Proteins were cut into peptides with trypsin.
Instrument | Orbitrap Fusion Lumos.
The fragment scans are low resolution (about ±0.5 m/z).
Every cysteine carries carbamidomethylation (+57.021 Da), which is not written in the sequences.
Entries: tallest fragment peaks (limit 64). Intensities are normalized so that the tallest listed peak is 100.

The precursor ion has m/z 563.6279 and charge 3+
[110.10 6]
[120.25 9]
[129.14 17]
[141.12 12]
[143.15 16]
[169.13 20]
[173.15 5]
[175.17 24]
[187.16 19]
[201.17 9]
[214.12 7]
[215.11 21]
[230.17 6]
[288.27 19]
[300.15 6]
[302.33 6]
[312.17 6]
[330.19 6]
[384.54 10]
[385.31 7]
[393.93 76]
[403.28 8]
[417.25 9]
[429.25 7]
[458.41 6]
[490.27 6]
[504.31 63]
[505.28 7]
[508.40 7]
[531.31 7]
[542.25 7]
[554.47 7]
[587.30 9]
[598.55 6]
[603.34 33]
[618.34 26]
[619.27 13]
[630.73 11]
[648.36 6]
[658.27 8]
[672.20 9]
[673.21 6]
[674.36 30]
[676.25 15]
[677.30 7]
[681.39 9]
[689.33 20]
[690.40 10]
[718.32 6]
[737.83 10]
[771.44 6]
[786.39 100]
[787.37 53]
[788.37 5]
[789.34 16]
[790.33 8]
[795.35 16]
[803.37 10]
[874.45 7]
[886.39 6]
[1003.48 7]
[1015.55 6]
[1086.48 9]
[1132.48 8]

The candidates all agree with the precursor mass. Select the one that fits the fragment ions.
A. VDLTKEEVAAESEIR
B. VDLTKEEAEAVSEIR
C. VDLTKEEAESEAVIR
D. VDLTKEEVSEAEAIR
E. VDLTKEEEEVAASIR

Answer: B (VDLTKEEAEAVSEIR). Ion matches (b and y): 13 for A, 21 for B, 18 for C, 11 for D and 12 for E.

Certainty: 0.99
Matched peaks:
y1	175.17
a2	187.16
b2	215.11
y2	288.27
a3	300.15
y5 2+	302.33
y3	417.25
b4	429.25
y4	504.31
y4 isotope	505.28
b9 2+	508.40
y5	603.34
y11 2+	630.73
y6	674.36
y12 2+	681.39
y13 2+	737.83
y14-H2O 2+ or y7-NH3	786.39
y14 2+	795.35
y7	803.37
y8	874.45
b8	886.39
y9	1003.48
b9	1015.55
b10	1086.48
y10	1132.48